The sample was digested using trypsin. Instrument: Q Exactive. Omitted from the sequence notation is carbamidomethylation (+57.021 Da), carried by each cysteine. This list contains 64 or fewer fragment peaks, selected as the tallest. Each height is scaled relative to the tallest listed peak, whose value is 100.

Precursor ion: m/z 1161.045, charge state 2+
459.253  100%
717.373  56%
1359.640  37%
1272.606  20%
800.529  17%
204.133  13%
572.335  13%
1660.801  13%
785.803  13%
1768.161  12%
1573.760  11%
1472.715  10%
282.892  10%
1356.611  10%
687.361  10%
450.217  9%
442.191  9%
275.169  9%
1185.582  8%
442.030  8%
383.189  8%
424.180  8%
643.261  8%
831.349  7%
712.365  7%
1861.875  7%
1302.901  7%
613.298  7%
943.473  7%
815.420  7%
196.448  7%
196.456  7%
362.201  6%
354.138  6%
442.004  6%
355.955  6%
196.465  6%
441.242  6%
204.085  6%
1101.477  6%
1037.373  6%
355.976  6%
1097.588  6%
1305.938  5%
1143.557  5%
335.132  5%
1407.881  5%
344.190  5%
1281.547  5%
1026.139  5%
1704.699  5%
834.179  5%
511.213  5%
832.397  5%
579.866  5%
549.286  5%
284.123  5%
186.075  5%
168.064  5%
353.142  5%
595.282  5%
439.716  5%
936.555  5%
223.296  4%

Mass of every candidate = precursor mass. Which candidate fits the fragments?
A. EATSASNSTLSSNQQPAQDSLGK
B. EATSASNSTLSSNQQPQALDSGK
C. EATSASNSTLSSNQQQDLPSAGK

It's C: EATSASNSTLSSNQQQDLPSAGK. Matches among the b and y ions: 10 for A, 10 for B and 15 for C.

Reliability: firm
Fragment assignments:
204.13 → y2+
275.17 → y3+
362.20 → y4+
459.25 → y5+
572.34 → y6+
687.36 → y7+
815.42 → y8+
943.47 → y9+
1185.58 → y11+
1272.61 → y12+
1359.64 → y13+
1472.72 → y14+
1573.76 → y15+
1660.80 → y16+
1861.88 → y18+
344.19 → y4-H2O+
441.24 → y5-H2O+
284.12 → b3-H2O+
442.19 → b5-H2O+
643.26 → b7-H2O+
831.35 → b9-H2O+